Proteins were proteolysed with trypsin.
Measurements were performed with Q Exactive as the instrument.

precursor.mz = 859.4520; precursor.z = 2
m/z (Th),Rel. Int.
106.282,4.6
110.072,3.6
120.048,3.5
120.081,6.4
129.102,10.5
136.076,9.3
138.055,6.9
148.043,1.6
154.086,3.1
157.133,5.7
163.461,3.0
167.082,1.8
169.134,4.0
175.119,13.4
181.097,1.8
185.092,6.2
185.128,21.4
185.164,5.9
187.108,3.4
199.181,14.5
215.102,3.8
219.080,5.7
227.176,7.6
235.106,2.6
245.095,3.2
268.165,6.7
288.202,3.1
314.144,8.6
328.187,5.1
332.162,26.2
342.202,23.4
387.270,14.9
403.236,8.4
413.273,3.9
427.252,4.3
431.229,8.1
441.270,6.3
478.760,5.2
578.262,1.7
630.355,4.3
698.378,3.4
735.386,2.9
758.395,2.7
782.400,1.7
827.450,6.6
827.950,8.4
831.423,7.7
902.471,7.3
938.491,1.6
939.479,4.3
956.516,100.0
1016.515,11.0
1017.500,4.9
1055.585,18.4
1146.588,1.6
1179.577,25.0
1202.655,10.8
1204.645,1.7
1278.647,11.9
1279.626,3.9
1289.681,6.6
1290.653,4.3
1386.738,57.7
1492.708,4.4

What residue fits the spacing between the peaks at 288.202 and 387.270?
The interval measures 99.068 and matches valine (V), residue mass 99.068.

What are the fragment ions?
175.119 is y(1), 288.202 is y(2), 387.270 is y(3), 630.355 is y(5), 956.516 is y(8), 478.760 is y(8) 2+, 1055.585 is y(9), 1202.655 is y(10), 1289.681 is y(11), 1386.738 is y(12), 185.128 is b(2), 332.162 is b(3), 939.479 is y(8)-NH3, 268.165 is b(3)-CH4SO, 157.133 is a(2), 827.450 is precursor-CH4SO 2+, 167.082 is internal PS-H2O, 185.092 is internal PS, 187.108 is internal DV-CO, 215.102 is internal DV, 219.080 is internal AM[+15.9949], 235.106 is internal SF, 245.095 is internal M[+15.9949]P, 328.187 is internal DVL, 431.229 is internal PSFV, 120.081 is imm F, 827.950 is precursor-CH4SO 2+ isotope

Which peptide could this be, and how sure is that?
{"IAM[+15.9949]PSFVPTQQDVLR": "99%"}

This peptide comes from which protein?
Guanine nucleotide-binding protein subunit alpha (GNA14, A4L2Z4), residues 163 to 177.

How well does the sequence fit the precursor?
That is an error of +1.5 ppm, since the calculated m/z is 859.4507.